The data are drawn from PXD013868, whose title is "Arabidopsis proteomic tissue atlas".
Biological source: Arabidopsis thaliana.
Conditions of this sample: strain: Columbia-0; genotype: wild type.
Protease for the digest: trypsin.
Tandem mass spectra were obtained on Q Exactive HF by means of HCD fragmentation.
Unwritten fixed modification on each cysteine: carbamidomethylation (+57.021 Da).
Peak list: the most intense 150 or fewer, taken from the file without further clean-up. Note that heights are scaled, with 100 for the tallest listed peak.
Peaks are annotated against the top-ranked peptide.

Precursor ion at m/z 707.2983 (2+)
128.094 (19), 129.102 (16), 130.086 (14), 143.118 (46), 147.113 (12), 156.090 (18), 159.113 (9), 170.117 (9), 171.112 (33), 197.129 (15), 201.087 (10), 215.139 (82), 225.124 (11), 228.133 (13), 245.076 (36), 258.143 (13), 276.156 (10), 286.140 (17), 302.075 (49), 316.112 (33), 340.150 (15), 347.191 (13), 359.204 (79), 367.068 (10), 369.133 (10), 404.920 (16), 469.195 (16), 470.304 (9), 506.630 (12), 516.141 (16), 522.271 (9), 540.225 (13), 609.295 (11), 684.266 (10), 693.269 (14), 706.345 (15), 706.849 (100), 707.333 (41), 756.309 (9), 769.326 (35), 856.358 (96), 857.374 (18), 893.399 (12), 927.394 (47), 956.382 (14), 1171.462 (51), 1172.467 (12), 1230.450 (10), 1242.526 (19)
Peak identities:
- y3+ +PSR, 359.204
- y5+ +SY, 609.295
- y6+ +C, 769.326
- y7+ +S, 856.358
- y8+ +A, 927.394
- y10+ +DE, 1171.462
- b2-H2O+, 225.124
- b3-H2O+, 340.150
- b4-H2O+, 469.195
- b5-H2O+, 540.225
- a2+, 215.139
- int(EA), 201.087
- int(DE), 245.076
- int(DEA), 316.112
- y10+ M+1, 1172.467
Top candidate: EIDEASCSYPSR
P(correct): 99%
Theoretical neutral mass: 1412.5878 Da
Bonds covered: 6 of 11
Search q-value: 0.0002
Measured neutral mass: 1412.582 Da